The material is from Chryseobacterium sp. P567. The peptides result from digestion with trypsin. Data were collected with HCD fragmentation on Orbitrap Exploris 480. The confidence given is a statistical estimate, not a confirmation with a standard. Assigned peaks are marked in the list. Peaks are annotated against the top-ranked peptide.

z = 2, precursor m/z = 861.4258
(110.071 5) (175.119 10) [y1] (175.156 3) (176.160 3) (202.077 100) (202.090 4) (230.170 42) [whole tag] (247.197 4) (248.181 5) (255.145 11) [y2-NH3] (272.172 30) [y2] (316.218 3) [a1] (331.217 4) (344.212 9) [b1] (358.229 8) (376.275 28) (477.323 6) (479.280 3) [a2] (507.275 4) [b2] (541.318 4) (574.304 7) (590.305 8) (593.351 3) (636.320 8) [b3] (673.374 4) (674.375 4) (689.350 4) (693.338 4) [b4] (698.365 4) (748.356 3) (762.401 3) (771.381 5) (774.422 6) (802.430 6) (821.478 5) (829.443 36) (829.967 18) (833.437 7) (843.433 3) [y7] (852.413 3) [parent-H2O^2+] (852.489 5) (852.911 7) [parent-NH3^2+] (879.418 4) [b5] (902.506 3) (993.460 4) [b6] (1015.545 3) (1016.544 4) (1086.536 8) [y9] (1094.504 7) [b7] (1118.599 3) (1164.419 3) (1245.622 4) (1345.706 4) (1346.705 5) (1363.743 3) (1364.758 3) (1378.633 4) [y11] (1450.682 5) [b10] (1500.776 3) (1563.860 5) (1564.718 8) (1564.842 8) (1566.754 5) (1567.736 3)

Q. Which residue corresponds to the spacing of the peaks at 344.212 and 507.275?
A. A residue mass of 163.063, that of tyrosine (Y), matches the observed gap of 163.063.

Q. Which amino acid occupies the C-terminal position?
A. R = arginine.

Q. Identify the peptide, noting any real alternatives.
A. [TMT6plex]-NYEGWNTINEPR
Estimated probability: 0.99

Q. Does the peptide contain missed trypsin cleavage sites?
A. No.

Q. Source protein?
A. DUF4835 family protein (EU348_13575, A0A411DPA6, Chryseobacterium indologenes), residues 177 to 188 (shared; other genes: 1).

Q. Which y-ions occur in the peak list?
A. y1, y2, y7, y9 and y11.

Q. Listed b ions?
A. b1, b2, b3, b4, b5, b6, b7 and b10.